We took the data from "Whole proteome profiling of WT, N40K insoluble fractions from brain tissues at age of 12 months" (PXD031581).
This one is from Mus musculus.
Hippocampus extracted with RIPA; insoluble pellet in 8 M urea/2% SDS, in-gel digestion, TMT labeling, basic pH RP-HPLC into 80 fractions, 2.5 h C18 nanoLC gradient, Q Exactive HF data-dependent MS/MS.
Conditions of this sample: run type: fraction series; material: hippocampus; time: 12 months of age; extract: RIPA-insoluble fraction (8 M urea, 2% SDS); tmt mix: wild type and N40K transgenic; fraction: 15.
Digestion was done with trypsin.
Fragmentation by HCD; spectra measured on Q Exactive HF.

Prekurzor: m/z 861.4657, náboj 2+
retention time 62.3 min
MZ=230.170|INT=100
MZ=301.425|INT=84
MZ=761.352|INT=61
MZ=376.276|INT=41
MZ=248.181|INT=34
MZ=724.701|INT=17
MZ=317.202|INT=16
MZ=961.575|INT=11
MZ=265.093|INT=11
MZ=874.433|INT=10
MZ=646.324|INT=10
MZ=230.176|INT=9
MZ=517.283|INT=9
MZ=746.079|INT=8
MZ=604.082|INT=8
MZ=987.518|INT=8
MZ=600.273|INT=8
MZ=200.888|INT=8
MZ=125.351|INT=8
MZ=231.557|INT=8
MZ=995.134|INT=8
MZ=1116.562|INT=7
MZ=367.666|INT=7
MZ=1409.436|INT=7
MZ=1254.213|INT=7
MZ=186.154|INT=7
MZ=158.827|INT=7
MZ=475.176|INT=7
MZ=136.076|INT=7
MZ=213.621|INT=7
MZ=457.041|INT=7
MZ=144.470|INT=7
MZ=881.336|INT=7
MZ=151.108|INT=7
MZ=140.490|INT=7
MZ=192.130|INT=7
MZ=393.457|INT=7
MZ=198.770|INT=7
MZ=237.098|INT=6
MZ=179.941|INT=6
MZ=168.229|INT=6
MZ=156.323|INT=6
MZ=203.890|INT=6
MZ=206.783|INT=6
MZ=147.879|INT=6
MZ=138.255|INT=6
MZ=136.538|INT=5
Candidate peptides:
1. [+229.1629]-SEAEDILETEK[+229.1629]	almost certain, 99%
Modifications: a TMT 6/10/11-plex tag on the N-terminus and a TMT 6/10/11-plex tag on K11 | Formula: C68[13C]8H126N14[15N]2O28 | Intensity explained: 42% | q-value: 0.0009 | From protein: Plasminogen receptor (KT) (Plgrkt, Q9D3P8) | Protein positions: 108-118 | Organism: Mus musculus | Precursor neutral mass: 1720.917 Da
Fragment ions:
MZ=230.170|INT=100 <intact tag>
MZ=301.425|INT=84 <n/a>
MZ=761.352|INT=61 <b5>
MZ=376.276|INT=41 <y1>
MZ=248.181|INT=34 <n/a>
MZ=724.701|INT=17 <n/a>
MZ=317.202|INT=16 <b1>
MZ=961.575|INT=11 <y6>
MZ=265.093|INT=11 <n/a>
MZ=874.433|INT=10 <b6>
MZ=646.324|INT=10 <b4>
MZ=230.176|INT=9 <n/a>
MZ=517.283|INT=9 <b3>
MZ=746.079|INT=8 <n/a>
MZ=604.082|INT=8 <n/a>
MZ=987.518|INT=8 <b7>
MZ=600.273|INT=8 <n/a>
MZ=200.888|INT=8 <n/a>
MZ=125.351|INT=8 <n/a>
MZ=231.557|INT=8 <n/a>
MZ=995.134|INT=8 <n/a>
MZ=1116.562|INT=7 <b8>
MZ=367.666|INT=7 <n/a>
MZ=1409.436|INT=7 <n/a>
MZ=1254.213|INT=7 <n/a>
MZ=186.154|INT=7 <n/a>
MZ=158.827|INT=7 <n/a>
MZ=475.176|INT=7 <n/a>
MZ=136.076|INT=7 <n/a>
MZ=213.621|INT=7 <n/a>
MZ=457.041|INT=7 <n/a>
MZ=144.470|INT=7 <n/a>
MZ=881.336|INT=7 <n/a>
MZ=151.108|INT=7 <n/a>
MZ=140.490|INT=7 <n/a>
MZ=192.130|INT=7 <n/a>
MZ=393.457|INT=7 <n/a>
MZ=198.770|INT=7 <n/a>
MZ=237.098|INT=6 <n/a>
MZ=179.941|INT=6 <n/a>
MZ=168.229|INT=6 <n/a>
MZ=156.323|INT=6 <n/a>
MZ=203.890|INT=6 <n/a>
MZ=206.783|INT=6 <n/a>
MZ=147.879|INT=6 <n/a>
MZ=138.255|INT=6 <n/a>
MZ=136.538|INT=5 <n/a>